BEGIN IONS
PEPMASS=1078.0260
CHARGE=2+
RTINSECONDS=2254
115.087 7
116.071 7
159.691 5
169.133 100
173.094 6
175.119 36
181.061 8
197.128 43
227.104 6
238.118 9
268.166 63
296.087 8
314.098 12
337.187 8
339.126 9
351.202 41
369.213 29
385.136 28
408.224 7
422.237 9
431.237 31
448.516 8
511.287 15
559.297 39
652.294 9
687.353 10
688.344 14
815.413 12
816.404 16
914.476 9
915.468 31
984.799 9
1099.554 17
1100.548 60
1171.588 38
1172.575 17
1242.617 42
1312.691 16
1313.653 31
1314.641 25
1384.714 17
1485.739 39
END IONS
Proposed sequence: EDSAPVATAAAAGQVQQ[Deamidated]QQQR
Posterior probability: 0.65
Not ruled out: EDSAPVATAAAAGQVQ[Deamidated]QQQQR (prob. 0.30)
Localization is not certain.
Precursor neutral mass: 2154.037 Da
Peak labels under the best match:
169.133 → internal-PV-CO
173.094 → internal-AT
175.119 → y1
197.128 → internal-PV
268.166 → internal-APV
314.098 → b3-H2O
369.213 → internal-PVAT
385.136 → b4-H2O
431.237 → y3
511.287 → internal-PVATAA
559.297 → y4
652.294 → b7-H2O
688.344 → y5
816.404 → y6
915.468 → y7
1100.548 → y9
1171.588 → y10
1242.617 → y11
1313.653 → y12
1384.714 → y13
1485.739 → y14

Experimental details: Sampled organism(s): Homo sapiens. Digest: trypsin. Ion dissociation was performed by HCD.